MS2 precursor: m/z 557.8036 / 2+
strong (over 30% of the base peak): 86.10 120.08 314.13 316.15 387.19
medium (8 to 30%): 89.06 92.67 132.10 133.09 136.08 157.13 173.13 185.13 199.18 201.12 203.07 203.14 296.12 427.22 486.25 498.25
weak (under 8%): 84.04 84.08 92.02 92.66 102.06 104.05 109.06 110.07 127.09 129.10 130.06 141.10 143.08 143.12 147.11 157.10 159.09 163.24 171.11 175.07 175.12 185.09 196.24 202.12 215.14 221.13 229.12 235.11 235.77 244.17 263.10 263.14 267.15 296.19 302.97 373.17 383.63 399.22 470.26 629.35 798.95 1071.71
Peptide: SDLAVPSELAL
Probability: 0.99
Formula: C49H83N11O18 | Theoretical neutral mass: 1113.5918 Da | Precursor mass error: +0.8 ppm | Intensity explained: 52% | Backbone bonds with an ion: 6 of 10 | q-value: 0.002 | Protein: Galectin-3-binding protein (LGALS3BP, Q08380) | Residues: 311-321 | Termini: one end was not made by the enzyme | Stretches of unproven order: S1-D2, P6-L9
Assigned peaks: y1 132.10, y2 203.14, y6 629.35, b2 203.07, b3 316.15, b4 387.19, b5 486.25, y2-H2O 185.13, a2 175.07, int(PSE-H2O) 296.12, int(PSE) 314.13, int(DLAV) 399.22, int(PSEL) 427.22, int(PSELA) 498.25, immonium E-H2O 84.04, immonium L/I 86.10, immonium E 102.06

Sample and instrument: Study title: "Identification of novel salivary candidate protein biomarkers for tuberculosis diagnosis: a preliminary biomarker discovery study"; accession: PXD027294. The specimen is from Homo sapiens. Sample conditions: material: saliva. Proteins were digested with trypsin. Measured on Q Exactive (HCD).